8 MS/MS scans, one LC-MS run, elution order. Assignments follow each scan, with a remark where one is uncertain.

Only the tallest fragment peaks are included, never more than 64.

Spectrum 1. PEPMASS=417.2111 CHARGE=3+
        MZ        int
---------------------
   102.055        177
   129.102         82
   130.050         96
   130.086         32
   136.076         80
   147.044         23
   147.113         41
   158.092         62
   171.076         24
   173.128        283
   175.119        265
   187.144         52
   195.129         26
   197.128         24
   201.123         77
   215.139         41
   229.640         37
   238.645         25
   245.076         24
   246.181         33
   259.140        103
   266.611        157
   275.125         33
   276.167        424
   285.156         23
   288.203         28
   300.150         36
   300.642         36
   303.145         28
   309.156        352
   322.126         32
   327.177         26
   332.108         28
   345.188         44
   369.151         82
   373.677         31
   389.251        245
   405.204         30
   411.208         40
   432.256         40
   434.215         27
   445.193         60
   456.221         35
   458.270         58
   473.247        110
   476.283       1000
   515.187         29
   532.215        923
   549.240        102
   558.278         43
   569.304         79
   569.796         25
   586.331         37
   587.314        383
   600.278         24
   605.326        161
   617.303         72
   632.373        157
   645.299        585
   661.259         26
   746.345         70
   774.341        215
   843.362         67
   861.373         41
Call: unassigned

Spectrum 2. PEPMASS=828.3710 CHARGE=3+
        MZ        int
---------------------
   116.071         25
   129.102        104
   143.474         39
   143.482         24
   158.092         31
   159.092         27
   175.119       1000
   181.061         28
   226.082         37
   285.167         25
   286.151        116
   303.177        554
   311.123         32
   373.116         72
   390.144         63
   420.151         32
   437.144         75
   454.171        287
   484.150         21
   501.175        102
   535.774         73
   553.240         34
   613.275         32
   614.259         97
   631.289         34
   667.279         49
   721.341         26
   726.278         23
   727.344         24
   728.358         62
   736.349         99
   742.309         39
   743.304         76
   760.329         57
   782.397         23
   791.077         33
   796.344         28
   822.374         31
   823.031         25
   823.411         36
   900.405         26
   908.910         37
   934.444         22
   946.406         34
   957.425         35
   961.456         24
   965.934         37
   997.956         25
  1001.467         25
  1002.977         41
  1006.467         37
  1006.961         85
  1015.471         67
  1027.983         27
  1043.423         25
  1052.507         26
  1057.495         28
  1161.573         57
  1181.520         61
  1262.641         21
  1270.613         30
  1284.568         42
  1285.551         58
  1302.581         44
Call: QNM(ox)QLEWDQLKEQENVC(triox)QR
Reliability: 90%
Modifications: oxidation on M3 and trioxidation on C17
Mass error: +2.4 ppm
Explained intensity: 74%
Cleavages seen: 10 of 18
Protein: Chromosome condensation protein dpy-27 (dpy-27, P48996)
Annotation: {"y1": 175.119, "y2": 303.177, "y3": 454.171, "y4": 553.240, "y5": 667.279, "y9": 1181.520, "b3": 390.144, "b5": 631.289, "b6": 760.329, "b7": 946.406, "b10": 1302.581, "b14^2": 908.910, "b15^2": 965.934, "b16^2": 1015.471, "y1-NH3": 158.092, "y2-H2O": 285.167, "y2-NH3": 286.151, "y3-NH3": 437.144, "b2-NH3": 226.082, "b3-NH3": 373.116, "b4-NH3": 501.175, "b5-H2O": 613.275, "b5-NH3": 614.259, "b6-NH3": 743.304, "b8-H2O": 1043.423, "b10-H2O": 1284.568, "b10-NH3": 1285.551, "b14-NH3^2": 900.405, "b15-NH3^2": 957.425, "b16-H2O^2": 1006.467, "b16-NH3^2": 1006.961, "imm(W)": 159.092}

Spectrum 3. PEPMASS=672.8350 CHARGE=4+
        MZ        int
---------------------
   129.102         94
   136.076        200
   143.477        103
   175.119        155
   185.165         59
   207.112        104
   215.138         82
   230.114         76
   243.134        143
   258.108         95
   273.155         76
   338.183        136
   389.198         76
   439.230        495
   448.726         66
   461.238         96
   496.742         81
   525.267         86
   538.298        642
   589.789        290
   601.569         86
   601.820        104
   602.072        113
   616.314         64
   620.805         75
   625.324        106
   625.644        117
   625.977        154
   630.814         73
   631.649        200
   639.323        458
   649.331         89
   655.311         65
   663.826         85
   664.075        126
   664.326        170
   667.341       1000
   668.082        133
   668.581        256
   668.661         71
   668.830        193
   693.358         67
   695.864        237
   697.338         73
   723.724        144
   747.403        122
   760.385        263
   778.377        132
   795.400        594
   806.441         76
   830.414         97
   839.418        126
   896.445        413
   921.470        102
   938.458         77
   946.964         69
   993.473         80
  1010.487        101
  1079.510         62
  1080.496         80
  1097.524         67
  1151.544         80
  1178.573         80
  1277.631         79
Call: SK(cm)KYELDQEVIEASNTQEVTYR
Reliability: 15%
Close rivals: SKK(cm)YELDQEVIEASNTQEVTYR (15%)
Annotation (best match): {"y1": 175.119, "y2": 338.183, "y3": 439.230, "y4": 538.298, "y5": 667.341, "y6": 795.400, "y7": 896.445, "y7^2": 448.726, "y8": 1010.487, "y9": 1097.524, "y5-H2O": 649.331, "y6-NH3": 778.377, "y6-H2O^2": 389.198, "y8-H2O^2": 496.742, "y9-H2O": 1079.510, "y9-NH3": 1080.496, "y12-NH3^2": 697.338, "b10-H2O^2": 630.814, "b16-H2O^2": 938.458, "int. EL-CO": 215.138, "int. TQ": 230.114, "int. EL": 243.134, "int. QE": 258.108, "imm(Y)": 136.076}

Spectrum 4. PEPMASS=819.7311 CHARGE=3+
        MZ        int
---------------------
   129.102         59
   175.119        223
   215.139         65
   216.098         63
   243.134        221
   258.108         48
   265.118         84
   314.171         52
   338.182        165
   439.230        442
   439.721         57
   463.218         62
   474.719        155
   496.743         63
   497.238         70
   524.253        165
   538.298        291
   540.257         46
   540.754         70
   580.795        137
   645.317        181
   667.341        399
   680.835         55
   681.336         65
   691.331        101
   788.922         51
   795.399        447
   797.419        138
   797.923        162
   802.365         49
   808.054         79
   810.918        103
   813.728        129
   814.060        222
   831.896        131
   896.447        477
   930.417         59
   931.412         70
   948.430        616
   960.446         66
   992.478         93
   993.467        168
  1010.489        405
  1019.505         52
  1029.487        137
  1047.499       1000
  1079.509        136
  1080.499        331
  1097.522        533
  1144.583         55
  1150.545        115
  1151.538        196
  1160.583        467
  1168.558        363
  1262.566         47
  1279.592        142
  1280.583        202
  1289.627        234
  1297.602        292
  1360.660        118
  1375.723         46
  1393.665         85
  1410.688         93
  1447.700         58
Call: (ac)-KYELDQEVIEASNTQEVTYR
Reliability: 40%
Annotation: {"y1": 175.119, "y2": 338.182, "y3": 439.230, "y4": 538.298, "y5": 667.341, "y6": 795.399, "y7": 896.447, "y8": 1010.489, "y9": 1097.522, "y10": 1168.558, "y11": 1297.602, "y12": 1410.688, "b3": 463.218, "b5": 691.331, "b7": 948.430, "b7^2": 474.719, "b8": 1047.499, "b8^2": 524.253, "b9": 1160.583, "b9^2": 580.795, "b10": 1289.627, "b10^2": 645.317, "b11": 1360.660, "b11^2": 680.835, "b12": 1447.700, "b14^2": 831.896, "b16^2": 960.446, "y7-H2O^2": 439.721, "y8-H2O": 992.478, "y8-NH3": 993.467, "y8-H2O^2": 496.743, "y8-NH3^2": 497.238, "y9-H2O": 1079.509, "y9-NH3": 1080.499, "y9-H2O^2": 540.257, "y9-NH3^2": 540.754, "y10-H2O": 1150.545, "y10-NH3": 1151.538, "y11-H2O": 1279.592, "y11-NH3": 1280.583, "y12-NH3": 1393.665, "b6-NH3": 802.365, "b7-H2O": 930.417, "b7-NH3": 931.412, "b8-H2O": 1029.487, "a8": 1019.505, "parent-H2O^3": 813.728, "parent-NH3^3": 814.060, "int. EL-CO": 215.139, "int. NT": 216.098, "int. EL": 243.134, "int. QE": 258.108, "int. TY": 265.118, "int. IEA": 314.171, "b11^2 M+1": 681.336}

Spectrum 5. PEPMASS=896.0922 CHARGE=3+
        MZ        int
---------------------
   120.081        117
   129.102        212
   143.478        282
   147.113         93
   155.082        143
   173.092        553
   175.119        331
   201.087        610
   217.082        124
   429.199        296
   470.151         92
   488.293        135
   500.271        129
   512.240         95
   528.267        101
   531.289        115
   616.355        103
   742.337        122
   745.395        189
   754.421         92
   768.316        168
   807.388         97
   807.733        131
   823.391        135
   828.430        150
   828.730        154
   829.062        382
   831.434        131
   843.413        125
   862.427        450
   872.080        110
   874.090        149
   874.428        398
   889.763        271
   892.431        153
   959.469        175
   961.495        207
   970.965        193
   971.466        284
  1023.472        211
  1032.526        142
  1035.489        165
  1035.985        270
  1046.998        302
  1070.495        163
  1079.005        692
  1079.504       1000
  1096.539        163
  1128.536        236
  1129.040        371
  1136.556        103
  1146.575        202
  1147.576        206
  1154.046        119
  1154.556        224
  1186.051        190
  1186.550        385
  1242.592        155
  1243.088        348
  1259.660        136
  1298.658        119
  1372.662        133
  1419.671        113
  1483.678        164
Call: AELDVSESELKDMTIMM(ox)EQGQKR as its M+2 isotope
Reliability: 95%
Modifications: oxidation on M17
Explained intensity: 71%
Cleavages seen: 14 of 22
Protein: Chromosome condensation protein dpy-27 (dpy-27, P48996)
Annotation: {"y1": 175.119, "y4": 488.293, "y5": 616.355, "y6": 745.395, "y7": 892.431, "y8": 1023.472, "y8^2": 512.240, "y9": 1136.556, "y12": 1483.678, "y12^2": 742.337, "y16^2": 970.965, "y17^2": 1035.489, "y18^2": 1079.005, "y19^2": 1128.536, "y20^2": 1186.051, "y21^2": 1242.592, "y21^3": 828.730, "b2": 201.087, "b4": 429.199, "b5": 528.267, "y7-CH4SO": 828.430, "y7-H2O": 874.428, "y8-CH4SO": 959.469, "y12-CH4SO": 1419.671, "y18-CH4SO^2": 1046.998, "y18-NH3^2": 1070.495, "y19-CH4SO^2": 1096.539, "y20-CH4SO^2": 1154.046, "a2": 173.092, "a5": 500.271, "parent-CH4SO^3": 874.090, "y21^3 M+1": 829.062, "y16^2 M+1": 971.466, "y17^2 M+1": 1035.985, "y18^2 M+1": 1079.504, "y19^2 M+1": 1129.040, "y20-CH4SO^2 M+1": 1154.556, "y20^2 M+1": 1186.550, "y21^2 M+1": 1243.088}

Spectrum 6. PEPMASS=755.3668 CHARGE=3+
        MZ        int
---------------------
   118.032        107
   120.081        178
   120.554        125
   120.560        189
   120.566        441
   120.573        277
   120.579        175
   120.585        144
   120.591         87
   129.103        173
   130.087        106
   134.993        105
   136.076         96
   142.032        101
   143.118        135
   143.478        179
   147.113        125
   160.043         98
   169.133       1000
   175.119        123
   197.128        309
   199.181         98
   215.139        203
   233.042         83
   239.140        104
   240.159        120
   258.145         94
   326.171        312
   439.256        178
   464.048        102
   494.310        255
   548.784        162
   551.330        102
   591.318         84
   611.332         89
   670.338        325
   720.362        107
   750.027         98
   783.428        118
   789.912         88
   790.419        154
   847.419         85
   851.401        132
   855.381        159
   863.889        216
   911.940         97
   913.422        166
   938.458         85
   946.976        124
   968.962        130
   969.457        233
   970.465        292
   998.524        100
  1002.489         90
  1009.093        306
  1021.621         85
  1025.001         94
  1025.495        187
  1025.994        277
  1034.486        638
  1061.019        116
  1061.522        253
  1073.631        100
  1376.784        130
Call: (+26)-AVELVQM(ox)DEDKLMEAMIEK
Reliability: 30%
Annotation: {"y1": 147.113, "y5": 591.318, "y6": 720.362, "y7": 851.401, "y14^2": 863.889, "y15^2": 913.422, "y17^2": 1034.486, "b2": 197.128, "b3": 326.171, "b4": 439.256, "y1-H2O": 129.103, "y1-NH3": 130.087, "y2-H2O": 258.145, "y14-NH3^2": 855.381, "y17-CH4SO^2": 1002.489, "a2": 169.133}

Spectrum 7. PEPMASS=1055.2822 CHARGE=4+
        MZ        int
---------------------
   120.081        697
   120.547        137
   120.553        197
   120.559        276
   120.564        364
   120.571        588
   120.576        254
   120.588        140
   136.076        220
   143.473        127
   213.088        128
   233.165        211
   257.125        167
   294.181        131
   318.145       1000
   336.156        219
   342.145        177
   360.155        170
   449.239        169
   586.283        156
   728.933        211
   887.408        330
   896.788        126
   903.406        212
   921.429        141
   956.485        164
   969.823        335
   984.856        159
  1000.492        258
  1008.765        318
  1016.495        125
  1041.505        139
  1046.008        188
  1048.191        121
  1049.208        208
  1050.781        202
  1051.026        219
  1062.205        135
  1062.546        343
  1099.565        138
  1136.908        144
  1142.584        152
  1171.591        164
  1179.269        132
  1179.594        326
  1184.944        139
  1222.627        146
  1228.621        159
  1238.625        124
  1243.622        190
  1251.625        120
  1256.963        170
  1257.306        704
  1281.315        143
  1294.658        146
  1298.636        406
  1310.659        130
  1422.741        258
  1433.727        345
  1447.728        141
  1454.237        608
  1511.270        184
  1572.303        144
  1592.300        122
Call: no peptide assigned

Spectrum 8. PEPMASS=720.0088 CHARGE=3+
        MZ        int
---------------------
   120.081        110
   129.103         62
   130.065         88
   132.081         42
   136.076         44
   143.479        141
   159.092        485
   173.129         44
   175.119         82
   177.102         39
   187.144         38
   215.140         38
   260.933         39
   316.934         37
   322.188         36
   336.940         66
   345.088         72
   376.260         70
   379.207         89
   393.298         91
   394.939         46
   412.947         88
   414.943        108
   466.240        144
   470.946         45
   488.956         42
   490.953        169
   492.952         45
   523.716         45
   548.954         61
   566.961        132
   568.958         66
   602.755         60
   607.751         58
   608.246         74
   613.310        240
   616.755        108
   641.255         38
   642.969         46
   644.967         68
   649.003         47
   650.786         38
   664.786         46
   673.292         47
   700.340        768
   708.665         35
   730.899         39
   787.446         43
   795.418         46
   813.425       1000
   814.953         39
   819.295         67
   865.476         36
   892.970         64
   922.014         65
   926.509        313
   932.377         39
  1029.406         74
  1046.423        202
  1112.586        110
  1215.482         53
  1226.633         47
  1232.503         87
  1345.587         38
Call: (ac)-GNKDSDC(cam)LNWLLSFSGFR
Reliability: 60%
Annotation: {"y1": 175.119, "y2": 322.188, "y3": 379.207, "y4": 466.240, "y5": 613.310, "y6": 700.340, "y7": 813.425, "y8": 926.509, "y9": 1112.586, "y10": 1226.633, "b7": 819.295, "b8": 932.377, "b9": 1046.423, "b9^2": 523.716, "b10": 1232.503, "b10^2": 616.755, "b11": 1345.587, "b11^2": 673.292, "y7-H2O": 795.418, "b6-H2O": 641.255, "b10-NH3": 1215.482, "b10-H2O^2": 607.751, "b10-NH3^2": 608.246, "b11-NH3^2": 664.786, "imm(F)": 120.081, "imm(W)": 159.092}

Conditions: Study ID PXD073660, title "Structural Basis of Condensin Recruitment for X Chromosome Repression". The sample is from Caenorhabditis elegans. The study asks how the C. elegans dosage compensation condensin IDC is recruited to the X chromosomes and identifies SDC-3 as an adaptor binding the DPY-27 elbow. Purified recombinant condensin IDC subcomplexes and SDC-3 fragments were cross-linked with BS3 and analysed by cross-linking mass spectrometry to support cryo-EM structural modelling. Experimental condition: treatment: BS3 cross-linking; dose: 0.5 mM BS3; extract: in-gel trypsin digest of cross-linked bands. Proteins were proteolysed with trypsin. Analysis was carried out on Orbitrap Ascend.